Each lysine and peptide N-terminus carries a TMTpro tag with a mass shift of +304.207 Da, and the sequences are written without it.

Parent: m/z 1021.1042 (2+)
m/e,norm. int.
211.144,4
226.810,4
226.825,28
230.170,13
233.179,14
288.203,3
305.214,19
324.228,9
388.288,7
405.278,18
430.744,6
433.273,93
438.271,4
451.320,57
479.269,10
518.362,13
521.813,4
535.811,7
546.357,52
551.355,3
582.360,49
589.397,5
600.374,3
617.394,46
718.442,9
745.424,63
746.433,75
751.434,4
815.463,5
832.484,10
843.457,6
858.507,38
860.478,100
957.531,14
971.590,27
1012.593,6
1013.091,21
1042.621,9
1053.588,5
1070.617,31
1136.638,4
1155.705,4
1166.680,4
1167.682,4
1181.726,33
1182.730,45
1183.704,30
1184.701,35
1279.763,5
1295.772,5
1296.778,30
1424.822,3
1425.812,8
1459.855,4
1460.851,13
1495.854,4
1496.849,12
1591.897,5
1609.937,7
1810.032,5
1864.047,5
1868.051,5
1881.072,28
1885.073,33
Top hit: QIAENPILLYMK - 0.99
Modified residues: only the fixed ones | Intensity explained: 80% | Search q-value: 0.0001 | Neutral mass: 2040.194 Da
Fragment matches:
int PI 211.144
intact tag 305.214
int PIL 324.228
a1 405.278
b1 433.273
int NPIL 438.271
y1 451.320
a2 518.362
b2 546.357
y2 582.360
a3 589.397
int PILLY 600.374
b3 617.394
a4 718.442
y3 745.424
b4 746.433
a5 832.484
b5-NH3 843.457
y4 858.507
b5 860.478
b6 957.531
y5 971.590
precursor-NH3++ 1012.593
a7 1042.621
b7-NH3 1053.588
b7 1070.617
a8 1155.705
b8-NH3 1166.680
b8-NH3 M+1 1167.682
y7 1181.726
y7 M+1 1182.730
b8 1183.704
b8 M+1 1184.701
b9-NH3 1279.763
y8 1295.772
b9 1296.778
y9 1424.822
b10 1459.855
y10 1495.854
y11-NH3 1591.897

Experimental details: Enzyme used for proteolysis: trypsin. Mass spectrometer: Orbitrap Fusion Lumos.